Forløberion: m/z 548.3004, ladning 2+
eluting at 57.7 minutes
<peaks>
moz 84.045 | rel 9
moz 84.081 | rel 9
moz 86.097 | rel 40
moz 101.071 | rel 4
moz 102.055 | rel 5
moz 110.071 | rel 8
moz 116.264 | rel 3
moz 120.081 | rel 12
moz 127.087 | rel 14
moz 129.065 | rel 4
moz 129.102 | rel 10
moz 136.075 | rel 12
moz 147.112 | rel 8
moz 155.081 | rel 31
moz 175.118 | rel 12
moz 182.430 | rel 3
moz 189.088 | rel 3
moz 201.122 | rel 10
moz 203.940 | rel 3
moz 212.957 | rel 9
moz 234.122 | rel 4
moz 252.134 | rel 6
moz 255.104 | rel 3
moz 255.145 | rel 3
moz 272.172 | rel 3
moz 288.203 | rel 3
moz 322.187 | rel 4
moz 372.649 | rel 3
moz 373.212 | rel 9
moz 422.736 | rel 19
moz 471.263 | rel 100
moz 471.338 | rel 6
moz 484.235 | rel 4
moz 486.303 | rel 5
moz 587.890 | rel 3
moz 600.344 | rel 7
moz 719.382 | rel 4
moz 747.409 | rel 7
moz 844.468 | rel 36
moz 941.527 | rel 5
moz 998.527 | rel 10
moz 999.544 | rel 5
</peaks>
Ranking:
* PGPPFNITPR (99%)
Modifications: none
Formula: C51H78N14O13
Theoretical neutral mass: 1094.5873 Da
Cleavages seen: 7 of 9
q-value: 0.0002
Specificity: one end was not made by the enzyme
Residues whose order the peaks leave open: P1-G2, I7-T8
Fragment ions:
<peaks>
moz 84.045 | rel 9 | ion n/a
moz 84.081 | rel 9 | ion n/a
moz 86.097 | rel 40 | ion imm. L/I
moz 101.071 | rel 4 | ion n/a
moz 102.055 | rel 5 | ion n/a
moz 110.071 | rel 8 | ion n/a
moz 116.264 | rel 3 | ion n/a
moz 120.081 | rel 12 | ion imm. F
moz 127.087 | rel 14 | ion a2
moz 129.065 | rel 4 | ion n/a
moz 129.102 | rel 10 | ion n/a
moz 136.075 | rel 12 | ion n/a
moz 147.112 | rel 8 | ion n/a
moz 155.081 | rel 31 | ion b2
moz 175.118 | rel 12 | ion y1
moz 182.430 | rel 3 | ion n/a
moz 189.088 | rel 3 | ion n/a
moz 201.122 | rel 10 | ion n/a
moz 203.940 | rel 3 | ion n/a
moz 212.957 | rel 9 | ion n/a
moz 234.122 | rel 4 | ion b3-H2O
moz 252.134 | rel 6 | ion b3
moz 255.104 | rel 3 | ion n/a
moz 255.145 | rel 3 | ion y2-NH3
moz 272.172 | rel 3 | ion y2
moz 288.203 | rel 3 | ion n/a
moz 322.187 | rel 4 | ion n/a
moz 372.649 | rel 3 | ion n/a
moz 373.212 | rel 9 | ion n/a
moz 422.736 | rel 19 | ion y7^2
moz 471.263 | rel 100 | ion y8^2
moz 471.338 | rel 6 | ion n/a
moz 484.235 | rel 4 | ion n/a
moz 486.303 | rel 5 | ion y4
moz 587.890 | rel 3 | ion n/a
moz 600.344 | rel 7 | ion y5
moz 719.382 | rel 4 | ion n/a
moz 747.409 | rel 7 | ion y6
moz 844.468 | rel 36 | ion y7
moz 941.527 | rel 5 | ion n/a
moz 998.527 | rel 10 | ion n/a
moz 999.544 | rel 5 | ion n/a
</peaks>

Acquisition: The analysed material came from Bos taurus. Conditions of this sample: strain: German Holstein; material: kidney cortex and medulla; medium: total mixed ration, 15% crude protein. For digestion, trypsin was used. The instrument in this experiment was Q Exactive HF.